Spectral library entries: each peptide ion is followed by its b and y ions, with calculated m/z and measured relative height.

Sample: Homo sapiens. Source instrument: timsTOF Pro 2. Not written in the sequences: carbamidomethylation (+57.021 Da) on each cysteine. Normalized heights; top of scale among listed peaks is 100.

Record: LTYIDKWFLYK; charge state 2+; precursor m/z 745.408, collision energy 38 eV
310.176, 45 (y(2)+) / 378.202, 86 (b(3)+) / 570.329, 51 (y(4)+) / 606.313, 77 (b(5)+) / 734.408, 34 (b(6)+) /
756.408, 52 (y(5)+) / 884.503, 34 (y(6)+) / 920.488, 25 (b(7)+) / 999.530, 100 (y(7)+) / 1112.614, 31 (y(8)+) /
1275.677, 27 (y(9)+)

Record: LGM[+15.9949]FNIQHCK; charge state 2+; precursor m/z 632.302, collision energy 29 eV
318.148, 61 (b(3)+) / 444.202, 100 (y(3)+) / 572.261, 77 (y(4)+) / 685.345, 61 (y(5)+) / 692.344, 27 (b(6)+) /
799.388, 22 (y(6)+) / 946.456, 49 (y(7)+) / 957.461, 62 (b(8)+) / 1117.492, 54 (b(9)+) / 1150.513, 33 (y(9)+)

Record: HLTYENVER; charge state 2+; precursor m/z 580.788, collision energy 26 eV
352.198, 42 (b(3)+) / 517.273, 96 (y(4)+) / 644.304, 54 (b(5)+) / 809.379, 100 (y(6)+) / 910.427, 85 (y(7)+) /
1023.511, 53 (y(8)+)

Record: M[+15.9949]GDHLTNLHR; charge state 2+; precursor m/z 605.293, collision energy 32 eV
312.178, 25 (y(2)+) / 320.091, 26 (b(3)+) / 425.262, 14 (y(3)+) / 457.150, 52 (b(4)+) / 539.305, 27 (y(4)+) /
570.234, 28 (b(5)+) / 640.353, 22 (y(5)+) / 671.282, 25 (b(6)+) / 753.437, 100 (y(6)+) / 785.325, 27 (b(7)+) /
890.495, 38 (y(7)+) / 898.409, 36 (b(8)+) / 1035.468, 12 (b(9)+) / 1062.544, 29 (y(9)+)

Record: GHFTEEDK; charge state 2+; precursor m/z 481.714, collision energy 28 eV
195.088, 83 (b(2)+) / 342.156, 100 (b(3)+) / 391.182, 53 (y(3)+) / 443.204, 34 (b(4)+) / 520.225, 22 (y(4)+) /
572.246, 65 (b(5)+) / 621.273, 71 (y(5)+) / 701.289, 74 (b(6)+) / 768.341, 99 (y(6)+)

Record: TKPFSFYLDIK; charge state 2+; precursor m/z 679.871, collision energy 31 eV
230.150, 100 (b(2)+) / 375.224, 27 (y(3)+) / 488.308, 90 (y(4)+) / 561.303, 47 (b(5)+) / 885.472, 36 (y(7)+) /
1032.540, 42 (y(8)+) / 1099.546, 31 (b(9)+) / 1129.593, 79 (y(9)+)